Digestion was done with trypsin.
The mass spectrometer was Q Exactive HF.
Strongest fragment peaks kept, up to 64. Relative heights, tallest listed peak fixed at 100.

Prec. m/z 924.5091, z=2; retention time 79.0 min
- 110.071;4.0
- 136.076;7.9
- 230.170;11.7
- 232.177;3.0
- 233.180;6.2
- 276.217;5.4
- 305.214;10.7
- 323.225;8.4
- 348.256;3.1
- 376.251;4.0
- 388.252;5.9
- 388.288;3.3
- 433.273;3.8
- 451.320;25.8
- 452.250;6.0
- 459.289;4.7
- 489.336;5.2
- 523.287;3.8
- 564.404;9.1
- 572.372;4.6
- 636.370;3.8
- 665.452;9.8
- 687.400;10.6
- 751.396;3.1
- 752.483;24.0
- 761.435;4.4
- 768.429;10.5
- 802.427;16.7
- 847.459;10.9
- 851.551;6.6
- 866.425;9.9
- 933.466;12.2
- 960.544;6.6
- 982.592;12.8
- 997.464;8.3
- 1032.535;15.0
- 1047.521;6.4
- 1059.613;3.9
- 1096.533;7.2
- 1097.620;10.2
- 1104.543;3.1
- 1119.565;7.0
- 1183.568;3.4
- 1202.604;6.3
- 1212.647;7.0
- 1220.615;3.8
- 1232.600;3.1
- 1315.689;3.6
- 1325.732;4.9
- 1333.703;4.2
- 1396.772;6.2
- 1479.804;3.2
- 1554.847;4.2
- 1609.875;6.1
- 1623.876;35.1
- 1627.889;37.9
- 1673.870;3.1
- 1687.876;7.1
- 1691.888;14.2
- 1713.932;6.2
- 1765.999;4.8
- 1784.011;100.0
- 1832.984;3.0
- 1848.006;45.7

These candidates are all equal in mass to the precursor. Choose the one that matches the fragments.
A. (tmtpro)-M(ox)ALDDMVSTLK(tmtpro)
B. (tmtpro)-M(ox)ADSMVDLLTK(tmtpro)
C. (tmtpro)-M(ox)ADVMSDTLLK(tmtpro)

Best fit: A
b and y ions matched: 18 for A, 7 for B and 6 for C.

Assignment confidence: very strong, 99%
Fragment annotation:
precursor: 1848.006
y1: 451.320
y4: 752.483
b5-64: 802.427
b7-64: 1032.535
y6: 982.592
b6-64: 933.466
whole tag: 305.214
b4-64: 687.400
y7: 1097.620
b5: 866.425
y3: 665.452
y2: 564.404
b6: 997.464
b7: 1096.533
b8-64: 1119.565
y8: 1212.647
y5: 851.551
y10: 1396.772
b1: 452.250
y9: 1325.732
b2-64: 459.289
b3-64: 572.372
b10-64: 1333.703
b2: 523.287
b3: 636.370
b9-64: 1220.615
b8: 1183.568
b4: 751.396